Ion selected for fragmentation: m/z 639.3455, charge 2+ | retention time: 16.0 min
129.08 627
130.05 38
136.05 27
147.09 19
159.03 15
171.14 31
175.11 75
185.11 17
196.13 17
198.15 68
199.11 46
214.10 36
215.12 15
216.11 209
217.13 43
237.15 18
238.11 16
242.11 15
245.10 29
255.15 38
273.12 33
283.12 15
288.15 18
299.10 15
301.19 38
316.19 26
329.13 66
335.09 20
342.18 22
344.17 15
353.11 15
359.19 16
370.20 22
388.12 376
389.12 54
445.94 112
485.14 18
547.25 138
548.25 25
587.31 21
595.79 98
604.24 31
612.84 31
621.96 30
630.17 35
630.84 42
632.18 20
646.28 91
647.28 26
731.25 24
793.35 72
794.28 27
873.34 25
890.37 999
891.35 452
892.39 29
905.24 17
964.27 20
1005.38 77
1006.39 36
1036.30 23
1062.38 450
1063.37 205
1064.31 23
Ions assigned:
* 175.11 = y1 +R
* 288.15 = y2 +L
* 359.19 = y3 +A
* 547.25 = y5 +TS
* 646.28 = y6 +V
* 793.35 = y7 +F
* 890.37 = y8 +P
* 1005.38 = y9 +D
* 1062.38 = y10 +G
* 595.79 = y11^2 +K
* 216.11 = b2 +SK
* 273.12 = b3 +G
* 388.12 = b4 +D
* 632.18 = b6 +PF
* 731.25 = b7 +V
* 342.18 = y3-17
* 873.34 = y8-17
* 198.15 = b2-18
* 255.15 = b3-18
* 370.20 = b4-18
* 245.10 = a3
* 604.24 = a6
* 445.94 = y8^2 or y4
* 389.12 = b4 isotope
* 548.25 = y5 isotope
* 647.28 = y6 isotope
* 794.28 = y7 isotope
* 891.35 = y8 isotope
* 1006.39 = y9 isotope
* 1063.37 = y10 isotope
ID: SKGDPFVTSALR (prob. 99%)
Molecular formula: C56H92N16O18; Calculated monoisotopic mass: 1276.6776 Da; Precursor mass error: -0.9 ppm; Intensity explained: 72%; Backbone bonds with an ion: 10 of 11; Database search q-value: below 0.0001; Taxon: Drosophila melanogaster; Measured neutral mass: 1276.676 Da

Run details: Organisms in this study: Drosophila melanogaster and Homo sapiens. The sample: strain: S2. The peptides come from proteins digested with trypsin. Mass spectrometer: Orbitrap Fusion. Expect fragment mass errors of up to 0.5 m/z.